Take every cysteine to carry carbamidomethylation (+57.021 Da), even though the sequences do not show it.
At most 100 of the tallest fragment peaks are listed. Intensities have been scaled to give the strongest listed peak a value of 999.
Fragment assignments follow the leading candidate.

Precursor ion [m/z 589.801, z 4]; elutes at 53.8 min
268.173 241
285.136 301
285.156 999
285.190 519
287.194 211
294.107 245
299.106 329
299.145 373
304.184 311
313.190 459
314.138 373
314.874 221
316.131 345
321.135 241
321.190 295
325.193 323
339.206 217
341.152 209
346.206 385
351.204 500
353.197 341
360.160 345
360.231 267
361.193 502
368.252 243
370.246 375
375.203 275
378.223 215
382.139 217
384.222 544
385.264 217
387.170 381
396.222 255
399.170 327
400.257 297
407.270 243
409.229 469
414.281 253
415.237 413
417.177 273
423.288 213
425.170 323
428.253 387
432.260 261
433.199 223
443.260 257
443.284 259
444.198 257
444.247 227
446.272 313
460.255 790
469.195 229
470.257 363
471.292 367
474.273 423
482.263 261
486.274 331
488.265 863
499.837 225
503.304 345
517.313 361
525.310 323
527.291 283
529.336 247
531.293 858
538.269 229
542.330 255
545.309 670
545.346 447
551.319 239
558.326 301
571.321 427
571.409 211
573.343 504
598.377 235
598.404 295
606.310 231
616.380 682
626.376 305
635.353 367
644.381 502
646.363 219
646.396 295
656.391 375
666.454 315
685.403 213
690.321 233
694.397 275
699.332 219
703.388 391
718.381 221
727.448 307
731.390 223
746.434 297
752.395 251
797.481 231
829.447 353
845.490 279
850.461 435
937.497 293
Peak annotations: 488.265 y(4); 616.380 a(7); 573.343 b(6); 644.381 b(7); 351.204 y(3); 545.346 a(6); 850.461 y(7); 474.273 b(5); 703.388 y(6); 626.376 b(7)-H2O; 937.497 y(8); 360.231 b(3)
Proposed peptides:
* IFVGGVAWETTEESFSKHFGK, 0.90
PTMs: none
Calculated monoisotopic mass: 2355.1535 Da
Intensity explained: 17%
Order not fixed by the main ion series: I1-V3, W8-E13, S16-K17, F19-K21

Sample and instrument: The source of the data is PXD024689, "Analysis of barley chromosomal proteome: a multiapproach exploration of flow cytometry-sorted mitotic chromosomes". Source species: Hordeum vulgare. Experimental condition: strain: Morex. The digestion used trypsin. The measurements were made on maXis.